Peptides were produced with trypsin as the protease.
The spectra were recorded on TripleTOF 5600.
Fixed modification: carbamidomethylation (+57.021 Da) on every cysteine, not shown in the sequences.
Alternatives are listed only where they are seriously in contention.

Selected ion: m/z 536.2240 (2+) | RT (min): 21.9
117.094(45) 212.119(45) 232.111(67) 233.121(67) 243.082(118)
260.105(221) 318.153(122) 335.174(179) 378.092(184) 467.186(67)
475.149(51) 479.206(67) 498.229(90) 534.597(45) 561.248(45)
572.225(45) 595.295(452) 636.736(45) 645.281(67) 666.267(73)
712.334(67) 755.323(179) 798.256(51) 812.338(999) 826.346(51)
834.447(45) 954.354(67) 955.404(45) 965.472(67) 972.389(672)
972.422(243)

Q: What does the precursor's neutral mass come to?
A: Multiplying (m/z − 1.00728) by 2 gives a neutral mass of 1070.433 Da.

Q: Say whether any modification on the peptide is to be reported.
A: The answer is no.

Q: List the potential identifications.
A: VCGCPYGMK
Confidence in the match: 0.99
Competing matches: none close

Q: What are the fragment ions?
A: 232.111 a2, 260.105 b2, 318.153 y3-NH3, 335.174 y3, 378.092 internal-CGC, 498.229 y4, 595.295 y5, 755.323 y6, 812.338 y7, 972.389 y8

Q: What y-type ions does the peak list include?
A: y3, y4, y5, y6, y7 and y8.